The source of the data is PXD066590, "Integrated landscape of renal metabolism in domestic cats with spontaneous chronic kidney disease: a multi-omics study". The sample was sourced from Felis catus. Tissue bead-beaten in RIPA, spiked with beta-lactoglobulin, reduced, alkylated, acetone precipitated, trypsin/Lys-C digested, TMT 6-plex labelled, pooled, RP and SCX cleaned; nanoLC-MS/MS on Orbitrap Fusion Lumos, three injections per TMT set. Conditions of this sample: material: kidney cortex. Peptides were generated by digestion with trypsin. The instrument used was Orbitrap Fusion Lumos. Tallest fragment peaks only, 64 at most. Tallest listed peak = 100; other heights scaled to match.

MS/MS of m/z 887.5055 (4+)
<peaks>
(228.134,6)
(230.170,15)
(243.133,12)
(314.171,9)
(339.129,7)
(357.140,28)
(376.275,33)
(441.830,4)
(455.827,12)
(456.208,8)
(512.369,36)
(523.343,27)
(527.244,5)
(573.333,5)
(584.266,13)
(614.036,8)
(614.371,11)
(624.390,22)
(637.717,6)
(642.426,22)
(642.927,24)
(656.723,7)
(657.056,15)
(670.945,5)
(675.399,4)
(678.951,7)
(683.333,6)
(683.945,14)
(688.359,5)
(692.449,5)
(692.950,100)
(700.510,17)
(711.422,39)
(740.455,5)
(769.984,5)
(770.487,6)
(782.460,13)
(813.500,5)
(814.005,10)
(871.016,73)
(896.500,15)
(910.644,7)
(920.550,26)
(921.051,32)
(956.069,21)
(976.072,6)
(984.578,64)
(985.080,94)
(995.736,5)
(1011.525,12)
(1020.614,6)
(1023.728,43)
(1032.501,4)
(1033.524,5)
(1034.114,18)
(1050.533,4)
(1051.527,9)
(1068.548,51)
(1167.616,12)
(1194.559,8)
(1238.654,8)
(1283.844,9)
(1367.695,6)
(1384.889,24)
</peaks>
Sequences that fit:
1) (+229.16)-IK(+229.16)PLLPYTPGSDVAGVIEAVGDNASTFK(+229.16) (99%)
Modifications: a TMT 6/10/11-plex tag on the N-terminus, a TMT 6/10/11-plex tag on K2 and a TMT 6/10/11-plex tag on K28
Theoretical neutral mass: 3545.9954 Da
Intensity explained: 89%
Cleavages seen: 25 of 27
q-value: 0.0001
Protein: Enoyl reductase (ER) domain-containing protein (CRYZ, A0ABI7XTE9)
Species: Felis catus
Neutral mass: 3545.993 Da
Stretches of unproven order: I1-K2, P6-Y7
Annotated peaks: [(228.134, "internal-VAG"), (230.170, "intact tag"), (243.133, "internal-IE"), (314.171, "internal-IEA"), (357.140, "internal-PGSD"), (376.275, "y1"), (455.827, "b4++"), (456.208, "internal-PGSDV"), (512.369, "b5++"), (523.343, "y2"), (527.244, "internal-PGSDVA"), (624.390, "y3"), (642.426, "b7++"), (642.927, "b7++ 13C"), (683.945, "b8-H2O++"), (688.359, "y25++++"), (692.950, "b8++"), (700.510, "b2"), (711.422, "y4"), (769.984, "b10++"), (770.487, "b10++ 13C"), (782.460, "y5"), (813.500, "b11++"), (814.005, "b11++ 13C"), (871.016, "b12++"), (896.500, "y6"), (910.644, "b4"), (920.550, "b13++"), (921.051, "b13++ 13C"), (956.069, "b14++"), (976.072, "b15-NH3++"), (984.578, "b15++"), (985.080, "b15++ 13C"), (995.736, "a5"), (1011.525, "y7"), (1023.728, "b5"), (1033.524, "y19++"), (1034.114, "b16++"), (1050.533, "y8-H2O"), (1051.527, "y8-NH3"), (1068.548, "y8"), (1167.616, "y9"), (1238.654, "y10"), (1283.844, "b7"), (1367.695, "y11"), (1384.889, "b8")]